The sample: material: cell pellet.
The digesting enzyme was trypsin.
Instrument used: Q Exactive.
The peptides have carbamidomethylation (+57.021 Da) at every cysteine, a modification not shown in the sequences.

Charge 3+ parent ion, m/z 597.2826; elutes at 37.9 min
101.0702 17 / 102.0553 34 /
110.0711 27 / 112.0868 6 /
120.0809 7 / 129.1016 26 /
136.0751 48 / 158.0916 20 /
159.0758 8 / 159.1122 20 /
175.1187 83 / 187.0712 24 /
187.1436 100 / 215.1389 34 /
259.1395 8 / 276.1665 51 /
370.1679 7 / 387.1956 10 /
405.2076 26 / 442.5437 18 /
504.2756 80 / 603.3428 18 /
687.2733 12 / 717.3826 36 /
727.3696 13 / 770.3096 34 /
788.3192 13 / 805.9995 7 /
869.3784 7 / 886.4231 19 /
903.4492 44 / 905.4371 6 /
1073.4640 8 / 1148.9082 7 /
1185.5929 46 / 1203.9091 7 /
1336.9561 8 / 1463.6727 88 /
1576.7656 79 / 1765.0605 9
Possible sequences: {"M[Oxidation]SHSIDTVGENVVETR": "very strong, 99%"}
Mods: oxidation on M1
Elemental formula: C72H120N22O29S
Theoretical neutral mass: 1788.8312 Da
Matched intensity: 51%
Backbone bonds with an ion: 9 of 15
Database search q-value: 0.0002
Observed mass: 1788.826 Da
Stretches of unproven order: M1-D6, G9-E10
What each peak is:
175.1187 → y1 +R
276.1665 → y2 +T
405.2076 → y3 +E
504.2756 → y4 +V
603.3428 → y5 +V
717.3826 → y6 +N
903.4492 → y8 +GE
687.2733 → b6
788.3192 → b7 +T
1073.4640 → b10 +VGE
158.0916 → y1-NH3
259.1395 → y2-NH3
387.1956 → y3-H2O
886.4231 → y8-NH3
770.3096 → b7-H2O
869.3784 → b8-H2O
159.0758 → internal-GE-CO
187.0712 → internal-GE
102.0553 → E immonium
110.0711 → H immonium
112.0868 → R-NH3 immonium